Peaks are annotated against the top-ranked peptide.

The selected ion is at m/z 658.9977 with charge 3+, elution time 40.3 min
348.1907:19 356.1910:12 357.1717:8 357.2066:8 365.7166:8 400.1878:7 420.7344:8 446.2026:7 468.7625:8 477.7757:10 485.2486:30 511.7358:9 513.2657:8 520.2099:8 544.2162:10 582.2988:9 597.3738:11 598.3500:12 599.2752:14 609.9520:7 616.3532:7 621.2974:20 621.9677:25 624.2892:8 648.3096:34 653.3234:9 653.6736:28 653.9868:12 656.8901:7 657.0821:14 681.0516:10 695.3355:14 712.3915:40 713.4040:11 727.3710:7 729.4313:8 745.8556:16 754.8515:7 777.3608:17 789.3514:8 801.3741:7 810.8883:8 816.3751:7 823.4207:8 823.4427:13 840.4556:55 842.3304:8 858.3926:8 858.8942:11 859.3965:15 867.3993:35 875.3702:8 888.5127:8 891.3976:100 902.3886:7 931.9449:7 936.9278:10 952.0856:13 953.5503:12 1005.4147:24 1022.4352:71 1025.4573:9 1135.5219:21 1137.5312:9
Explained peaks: [(348.1907, "y3"), (485.2486, "y4"), (648.3096, "y5"), (777.3608, "y6"), (891.3976, "y7"), (446.2026, "y7++"), (1022.4352, "y8"), (1135.5219, "y9"), (867.3993, "y14++"), (621.2974, "y15+++"), (598.3500, "b5"), (712.3915, "b6"), (840.4556, "b7"), (420.7344, "b7++"), (953.5503, "b8"), (745.8556, "b12++"), (1005.4147, "y8-NH3"), (801.3741, "y13-H2O++"), (858.3926, "y14-H2O++"), (858.8942, "y14-NH3++"), (823.4207, "b7-NH3"), (468.7625, "b8-NH3++"), (653.3234, "p-NH3+++"), (356.1910, "internal LNQ"), (544.2162, "internal NEYH"), (859.3965, "y14-NH3++ isotope")]
Call: LKNELNQLMNEYHSNK
Estimated confidence: 0.99
Competing matches: none in contention
Modified residues: none
Precursor error: +4.2 ppm
Explained intensity: 61%
Bonds covered: 11 of 15
Observed mass: 1973.971 Da
Order not fixed by the main ion series: N3-L5, S14-K16

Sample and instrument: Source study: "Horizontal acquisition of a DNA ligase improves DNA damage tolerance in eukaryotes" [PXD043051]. The sample comes from Adineta vaga. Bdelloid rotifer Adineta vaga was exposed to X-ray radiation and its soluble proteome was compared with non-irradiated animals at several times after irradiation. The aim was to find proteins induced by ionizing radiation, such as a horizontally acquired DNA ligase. Conditions of this sample: material: whole animal soluble protein extract. Enzymatic digestion was performed using trypsin. MS/MS acquired on timsTOF Pro.